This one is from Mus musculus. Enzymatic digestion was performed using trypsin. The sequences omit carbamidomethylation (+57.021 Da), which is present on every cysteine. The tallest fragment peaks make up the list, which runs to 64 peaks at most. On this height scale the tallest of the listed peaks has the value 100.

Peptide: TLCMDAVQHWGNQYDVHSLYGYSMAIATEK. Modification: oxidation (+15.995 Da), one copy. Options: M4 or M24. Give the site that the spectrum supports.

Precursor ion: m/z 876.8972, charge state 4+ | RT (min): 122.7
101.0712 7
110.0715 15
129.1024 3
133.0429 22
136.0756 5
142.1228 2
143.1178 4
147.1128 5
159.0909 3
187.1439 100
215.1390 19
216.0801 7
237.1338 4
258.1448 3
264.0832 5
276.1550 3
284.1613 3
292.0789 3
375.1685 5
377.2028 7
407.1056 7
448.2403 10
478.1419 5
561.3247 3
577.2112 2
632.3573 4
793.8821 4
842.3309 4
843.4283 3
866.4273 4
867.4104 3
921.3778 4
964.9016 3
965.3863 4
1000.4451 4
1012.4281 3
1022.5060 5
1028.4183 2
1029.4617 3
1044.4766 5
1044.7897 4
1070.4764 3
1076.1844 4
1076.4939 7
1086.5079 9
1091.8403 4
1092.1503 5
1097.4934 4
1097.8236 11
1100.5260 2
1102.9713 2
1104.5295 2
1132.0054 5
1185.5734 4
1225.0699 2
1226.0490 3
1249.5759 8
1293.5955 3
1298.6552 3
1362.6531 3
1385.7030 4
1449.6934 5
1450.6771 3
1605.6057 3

What is seen for y20++ at 1132.0054, y11 at 1249.5759 and y13 at 1449.6934 fits M24 and does not fit M4. Position of the modification: M24. Written out: TLCMDAVQHWGNQYDVHSLYGYSM[Oxidation]AIATEK.

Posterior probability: 0.99
Fragment ions: y1 at 147.1128 | y2 at 276.1550 | y3 at 377.2028 | y4 at 448.2403 | y5 at 561.3247 | y6 at 632.3573 | y8 at 866.4273 | y10 at 1086.5079 | y11 at 1249.5759 | y12 at 1362.6531 | y13 at 1449.6934 | y14++ at 793.8821 | y15++ at 843.4283 | y20++ at 1132.0054 | y21++ at 1225.0699 | y22++ at 1293.5955 | y26+++ at 1000.4451 | y28+++ at 1097.4934 | b2 at 215.1390 | b3 at 375.1685 | y1-H2O at 129.1024 | y2-H2O at 258.1448 | y11-CH4SO at 1185.5734 | y12-CH4SO at 1298.6552 | y13-CH4SO at 1385.7030 | a2 at 187.1439 | int(VH) at 237.1338 | int(CM-CO) at 264.0832 | int(CM) at 292.0789 | int(CMD) at 407.1056 | int(CMDA) at 478.1419 | imm. Q at 101.0712 | imm. H at 110.0715 | imm. C(cam) at 133.0429 | imm. Y at 136.0756 | imm. W at 159.0909 | y28+++ M+1 at 1097.8236